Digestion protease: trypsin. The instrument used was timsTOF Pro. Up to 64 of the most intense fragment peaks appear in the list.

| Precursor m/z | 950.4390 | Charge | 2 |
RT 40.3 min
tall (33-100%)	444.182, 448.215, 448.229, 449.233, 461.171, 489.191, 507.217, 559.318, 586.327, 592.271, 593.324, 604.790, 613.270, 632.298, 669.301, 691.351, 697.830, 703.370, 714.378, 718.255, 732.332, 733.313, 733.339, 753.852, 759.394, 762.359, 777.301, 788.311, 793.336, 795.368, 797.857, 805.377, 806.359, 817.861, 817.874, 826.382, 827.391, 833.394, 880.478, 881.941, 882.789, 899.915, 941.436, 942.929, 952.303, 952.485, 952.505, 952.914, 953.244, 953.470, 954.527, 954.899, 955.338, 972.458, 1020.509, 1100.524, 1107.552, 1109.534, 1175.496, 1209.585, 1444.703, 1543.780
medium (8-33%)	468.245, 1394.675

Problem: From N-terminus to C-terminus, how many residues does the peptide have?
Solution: Peptide length = 15 residues.

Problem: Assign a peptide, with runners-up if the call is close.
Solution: TFQEWTSTLDKDC(+57.02)IR
Est. probability: 0.99

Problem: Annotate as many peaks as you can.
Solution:
y5: 691.351
y6: 806.359
y13-NH3 2+: 817.874
precursor-H2O 2+: 941.436
y10 2+: 604.790
internal-QEW: 444.182
b6: 793.336
y12-NH3 2+: 753.852
y11 2+: 697.830
b4-NH3: 489.191
y14 2+: 899.915
y9: 1107.552
y8: 1020.509
y3: 448.229
y12 2+: 762.359
y13 2+: 826.382
b13-H2O 2+: 797.857
y11: 1394.675

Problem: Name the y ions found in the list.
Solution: y3, y5, y6, y8, y9, y10, y11, y12, y13 and y14.